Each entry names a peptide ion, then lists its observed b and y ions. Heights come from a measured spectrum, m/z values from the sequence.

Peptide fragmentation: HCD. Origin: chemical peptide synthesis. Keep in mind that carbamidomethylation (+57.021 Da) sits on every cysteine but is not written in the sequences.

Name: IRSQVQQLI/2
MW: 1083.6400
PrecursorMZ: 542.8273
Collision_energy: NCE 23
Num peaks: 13
132.102 14 y1
245.186 30 y2
270.192 8 b2
356.709 15 b6^2
373.245 7 y3
420.738 99 b7^2
477.280 82 b8^2
485.283 7 b4
501.303 5 y4
584.352 27 b5
712.410 39 b6
840.469 100 b7
953.553 26 b8

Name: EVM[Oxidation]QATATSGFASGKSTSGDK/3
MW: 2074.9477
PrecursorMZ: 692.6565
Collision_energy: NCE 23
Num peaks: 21
147.113 1 y1
229.118 5 b2
376.154 6 b3
390.198 1 y8^2
433.714 2 y9^2
469.233 1 y10^2
504.212 2 b4
571.278 4 y12^2
575.249 6 b5
594.273 1 y6
614.794 7 y13^2
665.318 34 y14^2
676.297 2 b6
700.836 36 y15^2
751.360 100 y16^2
779.389 2 y8
786.879 53 y17^2
850.908 48 y18^2
866.421 2 y9
924.426 18 y19^2
937.458 1 y10

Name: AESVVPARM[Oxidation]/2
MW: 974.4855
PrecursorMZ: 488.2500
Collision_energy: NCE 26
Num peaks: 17
166.053 11 y1
201.087 25 b2
245.626 3 y4^2
288.119 11 b3
295.160 5 y5^2
322.154 1 y2
344.694 1 y6^2
387.187 13 b4
393.191 2 y3
452.731 1 y8^2
486.256 6 b5
490.244 100 y4
589.313 43 y5
688.381 11 y6
775.413 41 y7
810.447 1 b8
904.456 1 y8

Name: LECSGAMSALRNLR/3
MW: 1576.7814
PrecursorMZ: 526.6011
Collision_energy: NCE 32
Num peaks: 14
175.119 5 y1
243.134 11 b2
279.677 1 y4^2
288.203 1 y2
371.738 1 y6^2
402.246 1 y3
403.165 2 b3
415.254 2 y7^2
480.774 5 y8^2
516.293 3 y9^2
544.803 20 y10^2
588.319 40 y11^2
668.335 100 y12^2
732.856 32 y13^2

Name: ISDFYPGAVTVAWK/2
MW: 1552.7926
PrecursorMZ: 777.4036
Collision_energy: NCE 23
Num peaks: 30
147.113 2 y1
201.123 4 b2
316.150 10 b3
333.192 2 y2
404.229 4 y3
463.219 11 b4
464.766 5 y9^2
503.298 1 y4
546.298 4 y10^2
604.345 3 y5
619.832 1 y11^2
626.282 31 b5
677.346 1 y12^2
703.414 3 y6
720.862 2 y13^2
723.335 2 b6
774.451 1 y7
780.356 1 b7
831.472 4 y8
851.393 1 b8
928.525 100 y9
950.462 1 b9
1051.510 1 b10
1091.588 14 y10
1150.578 1 b11
1221.615 1 b12
1238.657 3 y11
1353.684 4 y12
1407.694 1 b13
1440.716 2 y13